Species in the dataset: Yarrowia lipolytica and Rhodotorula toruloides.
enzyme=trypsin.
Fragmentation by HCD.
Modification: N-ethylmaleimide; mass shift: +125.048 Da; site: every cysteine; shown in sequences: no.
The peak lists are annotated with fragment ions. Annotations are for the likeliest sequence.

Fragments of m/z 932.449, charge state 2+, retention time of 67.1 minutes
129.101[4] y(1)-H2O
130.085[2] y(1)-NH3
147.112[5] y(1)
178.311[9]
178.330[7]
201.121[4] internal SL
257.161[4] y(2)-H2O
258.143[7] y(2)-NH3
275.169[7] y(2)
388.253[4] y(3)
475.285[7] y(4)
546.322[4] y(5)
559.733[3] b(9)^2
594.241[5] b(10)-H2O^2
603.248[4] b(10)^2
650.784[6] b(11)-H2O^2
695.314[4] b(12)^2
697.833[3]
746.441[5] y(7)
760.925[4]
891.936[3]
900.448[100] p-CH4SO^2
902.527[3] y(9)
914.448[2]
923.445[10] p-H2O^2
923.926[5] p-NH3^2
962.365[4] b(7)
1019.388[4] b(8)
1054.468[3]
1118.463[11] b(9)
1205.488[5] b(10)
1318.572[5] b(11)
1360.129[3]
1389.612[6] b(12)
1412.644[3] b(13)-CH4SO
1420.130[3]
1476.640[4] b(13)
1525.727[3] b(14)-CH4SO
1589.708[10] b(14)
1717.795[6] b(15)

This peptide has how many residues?
Number of residues: 16.

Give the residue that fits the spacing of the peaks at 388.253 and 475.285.
A gap of 87.032 fits serine (S), residue mass 87.032.

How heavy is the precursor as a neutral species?
A neutral mass of 1862.883 Da follows from (m/z − 1.00728) × 2.

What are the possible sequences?
CDRDM[+15.9949]SLGVSLASLQK (0.99)